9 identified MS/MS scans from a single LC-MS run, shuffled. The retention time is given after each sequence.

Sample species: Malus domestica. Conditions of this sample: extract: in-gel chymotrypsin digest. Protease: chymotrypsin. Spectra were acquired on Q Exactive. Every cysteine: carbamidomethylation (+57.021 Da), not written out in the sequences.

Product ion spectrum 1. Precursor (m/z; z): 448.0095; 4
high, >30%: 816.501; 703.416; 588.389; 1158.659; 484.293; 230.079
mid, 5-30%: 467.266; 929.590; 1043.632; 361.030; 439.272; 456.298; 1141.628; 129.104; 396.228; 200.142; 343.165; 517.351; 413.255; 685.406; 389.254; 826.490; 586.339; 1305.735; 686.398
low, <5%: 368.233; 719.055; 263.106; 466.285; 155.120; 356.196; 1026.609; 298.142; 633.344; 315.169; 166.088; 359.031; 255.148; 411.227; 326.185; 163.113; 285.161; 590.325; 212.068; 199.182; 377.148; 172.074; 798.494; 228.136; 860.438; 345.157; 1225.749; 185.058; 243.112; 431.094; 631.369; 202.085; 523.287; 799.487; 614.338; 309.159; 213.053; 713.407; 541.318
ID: KIGNAFDNIIDAKRTL
Confidence: firm
Peak annotations: {"172.074": "int GN", "200.142": "int AK", "202.085": "int DN-CO", "228.136": "int NI", "230.079": "int DN", "243.112": "int GNA", "263.106": "int FD", "285.161": "int IGN", "315.169": "int DAK", "343.165": "int DNI", "356.196": "int IGNA", "377.148": "int FDN", "389.254": "y3", "396.228": "b4-NH3", "413.255": "b4", "456.298": "a5", "466.285": "b5-H2O", "467.266": "b5-NH3", "484.293": "b5", "517.351": "y4", "588.389": "y5", "614.338": "b6-NH3", "631.369": "b6", "685.406": "y6-H2O", "703.416": "y6", "798.494": "y7-H2O", "816.501": "y7", "860.438": "b8", "929.590": "y8", "1026.609": "y9-NH3", "1043.632": "y9", "1141.628": "y10-NH3", "1158.659": "y10", "1305.735": "y11"}
Recorded at 43.6 min

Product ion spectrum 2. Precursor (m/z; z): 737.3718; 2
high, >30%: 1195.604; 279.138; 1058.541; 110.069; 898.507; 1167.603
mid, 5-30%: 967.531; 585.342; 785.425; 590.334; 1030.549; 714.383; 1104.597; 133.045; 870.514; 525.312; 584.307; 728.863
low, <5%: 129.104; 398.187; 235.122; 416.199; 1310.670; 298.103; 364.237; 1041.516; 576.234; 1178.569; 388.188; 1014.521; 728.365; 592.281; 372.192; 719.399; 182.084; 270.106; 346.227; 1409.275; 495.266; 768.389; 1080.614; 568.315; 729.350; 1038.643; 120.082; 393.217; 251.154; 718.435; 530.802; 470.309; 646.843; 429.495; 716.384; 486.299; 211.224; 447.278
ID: RITVDEALCHPY
Confidence: firm
Peak annotations: {"133.045": "Imm-C(cam)", "182.084": "y1", "235.122": "int HP", "270.106": "int CH-CO", "279.138": "y2", "298.103": "int CH", "393.217": "b7++", "398.187": "y3-H2O", "416.199": "y3", "470.309": "b4", "568.315": "b5-NH3", "576.234": "y4", "585.342": "b5", "646.843": "b11++", "714.383": "b6", "728.365": "prec-H2O++", "728.863": "prec-NH3++", "768.389": "b7-NH3", "785.425": "b7", "870.514": "a8", "898.507": "b8", "1030.549": "a9", "1041.516": "b9-NH3", "1058.541": "b9", "1167.603": "a10", "1178.569": "b10-NH3", "1195.604": "b10"}
Recorded at 34.6 min

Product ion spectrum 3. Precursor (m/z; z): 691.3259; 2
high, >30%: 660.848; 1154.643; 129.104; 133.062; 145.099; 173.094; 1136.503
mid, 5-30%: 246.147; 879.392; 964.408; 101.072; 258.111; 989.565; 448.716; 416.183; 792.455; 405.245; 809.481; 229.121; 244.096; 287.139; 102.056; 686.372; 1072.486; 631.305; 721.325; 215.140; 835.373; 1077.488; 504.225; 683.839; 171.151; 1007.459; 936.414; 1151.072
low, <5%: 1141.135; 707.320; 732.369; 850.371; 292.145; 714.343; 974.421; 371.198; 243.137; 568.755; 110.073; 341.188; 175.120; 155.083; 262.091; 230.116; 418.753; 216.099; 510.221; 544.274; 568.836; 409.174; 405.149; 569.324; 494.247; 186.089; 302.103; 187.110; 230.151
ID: TANEKSTM[Oxidation]QELN
Confidence: firm
Peak annotations: {"101.072": "Imm-Q", "102.056": "Imm-E", "133.062": "y1", "145.099": "a2", "155.083": "b2-H2O", "173.094": "b2", "229.121": "y2-NH3", "246.147": "y2", "287.139": "b3", "371.198": "int QEL", "405.149": "int M[Oxidation]QE", "416.183": "b4", "504.225": "b9++", "544.274": "b5", "568.755": "b10++", "631.305": "b6", "714.343": "b7-H2O", "732.369": "b7", "879.392": "b8", "1007.459": "b9", "1077.488": "y9-H2O", "1136.503": "b10"}
Recorded at 16.2 min

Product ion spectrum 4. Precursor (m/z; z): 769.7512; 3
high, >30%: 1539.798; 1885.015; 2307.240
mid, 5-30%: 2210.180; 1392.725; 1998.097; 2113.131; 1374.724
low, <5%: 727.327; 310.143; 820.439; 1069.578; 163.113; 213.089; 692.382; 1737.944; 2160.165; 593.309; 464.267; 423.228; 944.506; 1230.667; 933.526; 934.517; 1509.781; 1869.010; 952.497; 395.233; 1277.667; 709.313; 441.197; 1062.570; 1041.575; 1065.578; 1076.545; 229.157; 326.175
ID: PPDIPGGRSLSPAEIQVEAARF
Confidence: firm
Peak annotations: {"310.143": "b3", "326.175": "int PDI", "395.233": "a4", "423.228": "b4", "464.267": "y4", "593.309": "y5", "692.382": "y6", "820.439": "y7", "933.526": "y8", "1062.570": "y9", "1230.667": "y11", "1374.724": "b14", "1885.015": "y18", "1998.097": "y19", "2113.131": "y20", "2210.180": "y21", "2307.240": "prec"}
Recorded at 47.1 min

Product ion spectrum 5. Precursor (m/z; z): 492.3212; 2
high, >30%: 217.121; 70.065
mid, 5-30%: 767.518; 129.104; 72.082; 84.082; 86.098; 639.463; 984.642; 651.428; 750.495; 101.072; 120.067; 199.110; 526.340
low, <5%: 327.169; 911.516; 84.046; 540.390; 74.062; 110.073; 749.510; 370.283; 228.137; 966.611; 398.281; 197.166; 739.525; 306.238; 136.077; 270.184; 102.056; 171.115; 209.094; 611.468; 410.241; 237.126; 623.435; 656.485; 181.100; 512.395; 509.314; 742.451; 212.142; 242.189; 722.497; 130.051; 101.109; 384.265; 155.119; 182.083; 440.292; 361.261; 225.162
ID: KIKGLVQPT
Confidence: firm
Peak annotations: {"70.065": "Imm-P", "72.082": "Imm-V", "74.062": "Imm-T", "84.046": "Imm-Q-NH3", "84.082": "Imm-K-NH3", "86.098": "Imm-L/I", "101.072": "Imm-Q", "101.109": "a1", "102.056": "y1-H2O", "120.067": "y1", "171.115": "int GL", "199.110": "y2-H2O", "217.121": "y2", "225.162": "b2-NH3", "228.137": "int VQ", "242.189": "b2", "270.184": "int GLV", "327.169": "y3-H2O", "370.283": "b3", "384.265": "b7++", "398.281": "int KGLV", "512.395": "a5", "540.390": "b5", "611.468": "a6", "639.463": "b6", "739.525": "a7", "742.451": "y7", "749.510": "b7-H2O", "750.495": "b7-NH3", "767.518": "b7"}
Recorded at 19.9 min

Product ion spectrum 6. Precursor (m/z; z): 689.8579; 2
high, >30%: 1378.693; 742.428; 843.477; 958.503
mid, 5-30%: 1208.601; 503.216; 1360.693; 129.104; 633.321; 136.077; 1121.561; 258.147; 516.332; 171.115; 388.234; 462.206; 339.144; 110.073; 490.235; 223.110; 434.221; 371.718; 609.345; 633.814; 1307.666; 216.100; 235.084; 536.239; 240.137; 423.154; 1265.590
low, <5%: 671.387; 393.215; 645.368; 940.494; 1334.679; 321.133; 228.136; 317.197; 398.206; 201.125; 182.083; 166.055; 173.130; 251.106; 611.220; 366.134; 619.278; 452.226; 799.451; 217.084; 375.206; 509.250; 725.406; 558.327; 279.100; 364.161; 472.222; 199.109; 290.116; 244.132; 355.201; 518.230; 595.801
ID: LGSYDTPEKAARA
Confidence: firm
Peak annotations: {"136.077": "Imm-Y", "171.115": "b2", "199.109": "int TP", "217.084": "int DT", "223.110": "int SY-CO", "240.137": "b3-H2O", "251.106": "int SY", "258.147": "b3", "279.100": "int YD", "317.197": "y3", "355.201": "int PEK", "366.134": "int SYD", "371.718": "y7++", "388.234": "y4", "423.154": "int GSYD", "516.332": "y5", "518.230": "b5-H2O", "536.239": "b5", "595.801": "y11-H2O++", "619.278": "b6-H2O", "633.321": "y12++", "645.368": "y6", "725.406": "y7-NH3", "742.428": "y7", "843.477": "y8", "940.494": "y9-H2O", "958.503": "y9", "1121.561": "y10", "1208.601": "y11"}
Recorded at 18.8 min

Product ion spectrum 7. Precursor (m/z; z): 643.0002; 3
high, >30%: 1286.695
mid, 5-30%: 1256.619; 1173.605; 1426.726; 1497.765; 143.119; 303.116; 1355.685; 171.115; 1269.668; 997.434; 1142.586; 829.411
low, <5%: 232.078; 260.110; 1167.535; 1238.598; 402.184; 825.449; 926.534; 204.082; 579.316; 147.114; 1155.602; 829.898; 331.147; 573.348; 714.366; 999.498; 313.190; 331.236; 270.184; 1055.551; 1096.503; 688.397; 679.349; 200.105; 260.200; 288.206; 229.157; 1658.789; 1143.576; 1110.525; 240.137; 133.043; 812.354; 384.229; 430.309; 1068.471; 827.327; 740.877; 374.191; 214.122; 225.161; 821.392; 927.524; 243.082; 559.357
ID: GIVCAAVNSETHEEVAIK
Confidence: firm
Peak annotations: {"143.119": "a2", "147.114": "y1", "171.115": "b2", "260.200": "y2", "270.184": "b3", "303.116": "int CAA", "331.147": "int VCA", "331.236": "y3", "402.184": "int VCAA", "430.309": "y4", "559.357": "y5", "688.397": "y6", "740.877": "y14-NH3++", "825.449": "y7", "829.411": "y15++", "1055.551": "y9", "1142.586": "y10", "1238.598": "y11-H2O", "1256.619": "y11", "1355.685": "y12", "1426.726": "y13", "1497.765": "y14"}
Recorded at 33.4 min

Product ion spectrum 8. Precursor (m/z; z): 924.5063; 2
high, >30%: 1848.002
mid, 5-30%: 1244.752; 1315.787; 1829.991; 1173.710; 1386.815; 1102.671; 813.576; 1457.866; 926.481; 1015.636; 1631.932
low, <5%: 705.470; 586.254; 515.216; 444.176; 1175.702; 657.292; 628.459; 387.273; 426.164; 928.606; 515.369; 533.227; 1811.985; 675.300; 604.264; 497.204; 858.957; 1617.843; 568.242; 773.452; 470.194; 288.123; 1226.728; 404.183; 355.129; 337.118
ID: ESSSAAAAASSDGKIKRVL
Confidence: firm
Peak annotations: {"387.273": "y3", "444.176": "b5-H2O", "515.216": "b6-H2O", "515.369": "y4", "533.227": "b6", "586.254": "b7-H2O", "604.264": "b7", "628.459": "y5", "657.292": "b8-H2O", "675.300": "b8", "813.576": "y7", "858.957": "b18++", "928.606": "y8", "1015.636": "y9", "1102.671": "y10", "1173.710": "y11", "1226.728": "y12-H2O", "1244.752": "y12", "1315.787": "y13", "1386.815": "y14", "1457.866": "y15", "1617.843": "b17", "1631.932": "y17", "1848.002": "prec"}
Recorded at 22.7 min

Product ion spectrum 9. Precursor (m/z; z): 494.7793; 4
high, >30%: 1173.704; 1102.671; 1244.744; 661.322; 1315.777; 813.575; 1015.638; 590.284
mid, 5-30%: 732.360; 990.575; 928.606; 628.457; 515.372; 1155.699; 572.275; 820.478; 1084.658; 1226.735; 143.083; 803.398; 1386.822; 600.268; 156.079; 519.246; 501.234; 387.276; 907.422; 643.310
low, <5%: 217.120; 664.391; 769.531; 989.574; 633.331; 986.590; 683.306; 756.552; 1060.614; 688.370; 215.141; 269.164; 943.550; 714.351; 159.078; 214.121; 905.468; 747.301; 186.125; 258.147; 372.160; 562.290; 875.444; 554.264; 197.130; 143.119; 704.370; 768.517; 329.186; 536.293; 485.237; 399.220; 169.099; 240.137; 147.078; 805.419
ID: KESSSAAAAASSDGKIKRVL
Confidence: firm
Peak annotations: {"143.083": "int AA", "159.078": "int SA", "186.125": "int GK", "214.121": "int AAA", "240.137": "b2-H2O", "258.147": "b2", "387.276": "y3", "501.234": "b5-H2O", "515.372": "y4", "519.246": "b5", "562.290": "a6", "572.275": "b6-H2O", "590.284": "b6", "628.457": "y5", "633.331": "a7", "643.310": "b7-H2O", "661.322": "b7", "704.370": "a8", "714.351": "b8-H2O", "732.360": "b8", "756.552": "y6", "803.398": "b9", "813.575": "y7", "928.606": "y8", "1015.638": "y9", "1084.658": "y10-H2O", "1102.671": "y10", "1155.699": "y11-H2O", "1173.704": "y11", "1226.735": "y12-H2O", "1244.744": "y12", "1315.777": "y13", "1386.822": "y14"}
Recorded at 20.0 min